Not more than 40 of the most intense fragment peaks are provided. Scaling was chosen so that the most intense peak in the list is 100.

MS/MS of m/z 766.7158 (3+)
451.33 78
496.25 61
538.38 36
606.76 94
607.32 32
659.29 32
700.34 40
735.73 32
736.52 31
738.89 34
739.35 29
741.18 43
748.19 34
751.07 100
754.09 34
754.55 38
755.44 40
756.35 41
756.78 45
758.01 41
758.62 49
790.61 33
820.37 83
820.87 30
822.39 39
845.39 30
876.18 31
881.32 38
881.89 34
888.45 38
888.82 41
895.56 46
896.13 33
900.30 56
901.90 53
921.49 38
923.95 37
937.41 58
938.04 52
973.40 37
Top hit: [+304.2071]-QEM[+15.9949]LVQYLQDAYSFSR, probability 90%
PTMs: a TMTpro tag on the N-terminus and oxidation on M3; Explained intensity: 23%; Bonds covered: 6 of 15; Protein: Condensin complex subunit 1 (NCAPD2, Q15021); Organism: Homo sapiens; Neutral mass: 2297.126 Da; Residues the ladder does not order: Q1-L4, Q6-L8, D10-A11, S13-R16
Marked peaks:
496.25  y4
659.29  y5
738.89  y12 2+
820.37  b11 2+
822.39  b4
845.39  y7
901.90  b12 2+
921.49  b5
973.40  y8

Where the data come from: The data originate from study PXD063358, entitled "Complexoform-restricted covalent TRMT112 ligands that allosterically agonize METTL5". Origin (species): Homo sapiens. The sample: strain: Ramos; material: cells; extract: streptavidin enrichment of probe-labelled proteins (protein-directed ABPP); method: TMT multiplex, MS3, Orbitrap; multiplexed conditions: DMSO or competitors FWG-1A, FWG-1B, FWG-2A, FWG-2B (50 µM, 3 h) followed by alkyne probes FWG-3A, FWG-3B, FWG-4A, FWG-4B (10 µM, 1 h); fraction: 09. Proteins were digested with trypsin. These are CID spectra. Fragment m/z values are accurate only to about 0.5.